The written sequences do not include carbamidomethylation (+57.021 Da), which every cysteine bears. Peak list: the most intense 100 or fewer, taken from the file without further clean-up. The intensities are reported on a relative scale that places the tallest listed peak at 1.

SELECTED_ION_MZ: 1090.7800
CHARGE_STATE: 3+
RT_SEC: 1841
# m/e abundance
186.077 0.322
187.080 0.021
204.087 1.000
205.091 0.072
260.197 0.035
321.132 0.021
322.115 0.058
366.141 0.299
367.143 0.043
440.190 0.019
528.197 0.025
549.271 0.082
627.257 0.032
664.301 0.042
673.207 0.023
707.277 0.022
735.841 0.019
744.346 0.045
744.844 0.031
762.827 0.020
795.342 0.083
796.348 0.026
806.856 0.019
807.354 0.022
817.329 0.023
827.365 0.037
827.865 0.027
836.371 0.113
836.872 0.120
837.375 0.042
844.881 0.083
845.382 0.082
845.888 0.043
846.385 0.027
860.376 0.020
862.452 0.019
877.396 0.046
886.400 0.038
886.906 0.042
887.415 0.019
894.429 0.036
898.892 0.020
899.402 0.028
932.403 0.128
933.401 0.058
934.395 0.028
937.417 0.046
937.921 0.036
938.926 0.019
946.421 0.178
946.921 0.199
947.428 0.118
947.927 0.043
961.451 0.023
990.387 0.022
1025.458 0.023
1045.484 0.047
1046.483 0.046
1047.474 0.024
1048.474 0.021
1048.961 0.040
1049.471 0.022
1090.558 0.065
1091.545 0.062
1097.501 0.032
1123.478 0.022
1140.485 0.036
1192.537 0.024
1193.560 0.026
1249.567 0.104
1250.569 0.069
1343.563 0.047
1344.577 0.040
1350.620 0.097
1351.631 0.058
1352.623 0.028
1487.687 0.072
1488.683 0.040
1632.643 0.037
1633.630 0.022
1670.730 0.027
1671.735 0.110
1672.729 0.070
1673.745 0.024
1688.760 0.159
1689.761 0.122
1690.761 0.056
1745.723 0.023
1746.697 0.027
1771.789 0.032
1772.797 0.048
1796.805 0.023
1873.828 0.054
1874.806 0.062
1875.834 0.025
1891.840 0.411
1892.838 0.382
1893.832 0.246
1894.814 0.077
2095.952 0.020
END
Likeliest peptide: SN(HexNAc3Hex6)HTGFLHMDCEIK
Probability: 90%
Precursor mass error: +5.6 ppm
Bonds covered: 10 of 13
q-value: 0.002
Protein match: Inactive rhomboid protein 2 (RHBDF2, Q6PJF5)
Protein positions: 583-596
Fragment matches: 186.077: HexNAc-H2O oxonium, 187.080: HexNAc-H2O oxonium iso1, 204.087: HexNAc oxonium, 205.091: HexNAc oxonium iso1, 260.197: y2, 321.132: b3-H2O, 322.115: b3-NH3, 366.141: HexHexNAc oxonium, 367.143: HexHexNAc oxonium iso1, 440.190: b4, 528.197: Hex2HexNAc oxonium, 549.271: y4, 627.257: b6-NH3, 664.301: y5, 735.841: y12-NH3^2, 744.346: y12^2, 744.844: y12^2 iso1, 762.827: b13-H2O^2, 795.342: y6, 796.348: y6 iso1, 844.881: Y0^2, 845.382: Y0^2 iso1, 845.888: Y0^2 iso2, 846.385: Y0^2 iso3, 877.396: b8-NH3, 894.429: b8, 932.403: y7, 933.401: y7 iso1, 946.421: Y1^2, 946.921: Y1^2 iso1, 947.428: Y1^2 iso2, 947.927: Y1^2 iso3, 1025.458: b9, 1045.484: y8, 1046.483: y8 iso1, 1123.478: b10-NH3, 1140.485: b10, 1192.537: y9, 1249.567: y10, 1250.569: y10 iso1, 1350.620: y11, 1351.631: y11 iso1, 1352.623: y11 iso2, 1487.687: y12, 1488.683: y12 iso1, 1688.760: Y0, 1689.761: Y0 iso1, 1690.761: Y0 iso2, 1891.840: Y1, 1892.838: Y1 iso1, 1893.832: Y1 iso2

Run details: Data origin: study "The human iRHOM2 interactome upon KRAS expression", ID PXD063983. Sample from Homo sapiens. Experimental condition: material: cells (anti-HA immunoprecipitate); genotype: HA-iRhom2 wild type; treatment: GFP control; medium: DMEM high glucose with 10% FBS; extract: anti-HA pull-down, on-bead tryptic digest. Digestion enzyme: trypsin. Instrument = Q Exactive; fragmentation = HCD.